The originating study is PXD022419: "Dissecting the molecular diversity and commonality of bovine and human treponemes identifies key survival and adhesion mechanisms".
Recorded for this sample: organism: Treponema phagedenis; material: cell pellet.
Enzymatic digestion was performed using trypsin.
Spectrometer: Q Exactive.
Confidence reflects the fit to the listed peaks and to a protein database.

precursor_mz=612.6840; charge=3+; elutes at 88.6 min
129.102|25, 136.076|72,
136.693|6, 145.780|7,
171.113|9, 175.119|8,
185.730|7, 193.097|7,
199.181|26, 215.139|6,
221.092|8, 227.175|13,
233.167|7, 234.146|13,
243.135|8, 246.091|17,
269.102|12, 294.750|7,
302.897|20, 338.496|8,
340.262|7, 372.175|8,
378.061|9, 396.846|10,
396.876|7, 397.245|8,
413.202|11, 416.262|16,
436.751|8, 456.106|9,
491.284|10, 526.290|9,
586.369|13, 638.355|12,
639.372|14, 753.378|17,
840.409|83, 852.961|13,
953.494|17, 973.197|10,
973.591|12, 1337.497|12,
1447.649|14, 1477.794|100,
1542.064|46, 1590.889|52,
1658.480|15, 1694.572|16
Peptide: LLSETLLLLSDFSGLSK (confidence 0.90)
Modified residues: none; Molecular formula: C84H142N18O27; Calculated mass: 1835.0292 Da; Precursor mass error: +0.5 ppm; Share of listed intensity explained: 29%; Cleavages seen: 7 of 16; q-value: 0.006; Source protein: Uncharacterized protein (FUT82_09350, A0A0B7GYC7); Observed mass: 1835.030 Da
Labelled peaks: y1-H2O at 129.102, a2 at 199.181, b2 at 227.175, y2 at 234.146, int. LLL at 340.262, y5 at 491.284, b5-H2O at 526.290, y6 at 638.355, b6-H2O at 639.372, y7 at 753.378, y8 at 840.409, y9 at 953.494